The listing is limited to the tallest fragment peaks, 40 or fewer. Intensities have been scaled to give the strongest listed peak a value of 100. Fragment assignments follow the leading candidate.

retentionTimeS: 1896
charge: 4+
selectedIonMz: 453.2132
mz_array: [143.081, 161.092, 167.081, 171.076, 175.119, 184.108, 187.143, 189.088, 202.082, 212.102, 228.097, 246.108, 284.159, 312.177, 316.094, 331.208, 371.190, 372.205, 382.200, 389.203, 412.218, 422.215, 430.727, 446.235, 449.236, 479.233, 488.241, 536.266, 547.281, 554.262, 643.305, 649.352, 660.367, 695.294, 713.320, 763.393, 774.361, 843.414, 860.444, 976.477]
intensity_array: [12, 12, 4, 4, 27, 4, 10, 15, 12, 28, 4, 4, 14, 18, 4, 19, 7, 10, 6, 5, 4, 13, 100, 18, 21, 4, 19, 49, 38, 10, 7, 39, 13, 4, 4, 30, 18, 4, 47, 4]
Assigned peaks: 161.092: a2, 171.076: b2-H2O, 175.119: y1, 184.108: internal PN-CO, 189.088: b2, 202.082: internal SN, 212.102: internal PN, 284.159: b3-H2O, 312.177: y2, 371.190: b4-H2O, 382.200: y6 2+, 389.203: b4, 412.218: internal PNLS, 422.215: y7-NH3 2+, 430.727: y7 2+, 449.236: y3, 479.233: y8-H2O 2+, 488.241: y8 2+, 536.266: y4, 649.352: y5, 763.393: y6, 843.414: y7-NH3, 860.444: y7
Potential peptides:
1. STLSNSNMDPNLSHHR (confident, 99%)
Mods: none
Theoretical neutral mass: 1808.8224 Da
Share of listed intensity explained: 73%
Cleavages seen: 10 of 15
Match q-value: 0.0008
Peptide ends: one end was not made by the enzyme
Residues whose order the peaks leave open: S1-T2, L3-S4, N5-M8

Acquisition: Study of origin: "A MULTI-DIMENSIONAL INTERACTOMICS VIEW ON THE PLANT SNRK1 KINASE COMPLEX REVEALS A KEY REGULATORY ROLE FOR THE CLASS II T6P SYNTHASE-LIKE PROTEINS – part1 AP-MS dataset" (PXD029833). The sample is from Arabidopsis thaliana. The study maps the protein interaction landscape of the plant SnRK1 kinase complex in Arabidopsis. This part holds affinity purification–mass spectrometry runs of GSrhino-tagged SnRK1 subunits and interactors, expressed in cell cultures or seedlings, with some experiments using DSP cross-linking or digitonin. enzyme=trypsin.